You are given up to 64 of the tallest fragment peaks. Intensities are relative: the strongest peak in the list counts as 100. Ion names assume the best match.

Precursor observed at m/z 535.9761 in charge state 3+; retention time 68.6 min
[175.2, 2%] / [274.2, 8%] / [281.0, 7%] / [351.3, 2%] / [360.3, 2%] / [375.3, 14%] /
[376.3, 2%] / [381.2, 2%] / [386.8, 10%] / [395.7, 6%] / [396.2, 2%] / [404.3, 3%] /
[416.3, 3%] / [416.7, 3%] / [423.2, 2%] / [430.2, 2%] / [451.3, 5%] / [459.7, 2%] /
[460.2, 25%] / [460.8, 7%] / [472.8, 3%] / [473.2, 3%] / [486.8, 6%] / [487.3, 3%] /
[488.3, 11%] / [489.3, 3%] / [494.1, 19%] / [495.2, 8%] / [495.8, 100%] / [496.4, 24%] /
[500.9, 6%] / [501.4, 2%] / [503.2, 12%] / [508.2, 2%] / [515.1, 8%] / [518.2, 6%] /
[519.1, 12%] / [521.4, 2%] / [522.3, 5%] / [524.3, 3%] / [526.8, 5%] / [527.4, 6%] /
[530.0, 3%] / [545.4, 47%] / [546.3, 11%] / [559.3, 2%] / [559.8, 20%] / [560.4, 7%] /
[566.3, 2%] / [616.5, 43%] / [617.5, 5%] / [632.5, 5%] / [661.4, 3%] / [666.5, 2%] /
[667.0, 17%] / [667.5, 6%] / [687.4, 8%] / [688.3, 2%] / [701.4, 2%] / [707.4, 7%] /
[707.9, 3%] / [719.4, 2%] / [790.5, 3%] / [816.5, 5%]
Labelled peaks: 274.2 y2, 375.3 y3, 488.3 y4, 545.4 y5, 687.4 y7, 816.5 y8, 404.3 b1, 632.5 b3, 790.5 b5, 460.2 b6++, 495.8 b7++, 559.8 b9++, 667.0 b11++, 527.4 y5-H2O, 616.5 b10++ or y6, 489.3 y4 isotope, 546.3 y5 isotope, 688.3 y7 isotope
Peptide call: (tmtpro)-VVESAEAAGLTVR, probability 0.99
Modified residues: a TMTpro tag on the N-terminus
Formula: C63[13C]7H121N17[15N]2O23
Calculated mass: 1604.9058 Da
Intensity explained: 59%
Cleavages seen: 9 of 12
Protein match: NAD(P)-binding domain-containing protein (KY5_6352c, A0A291QHT2)
Location: 35-47
Organism: Streptomyces formicae
Observed mass: 1604.906 Da

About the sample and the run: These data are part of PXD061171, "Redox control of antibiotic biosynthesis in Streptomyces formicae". The specimen is from Streptomyces formicae. Conditions of this sample: material: whole-cell biomass; medium: SFM agar; time: 5 days growth. enzyme=trypsin. The instrument was Orbitrap Eclipse, and the fragmentation method was CID. Low-resolution MS/MS; allow 0.5 m/z on fragment masses.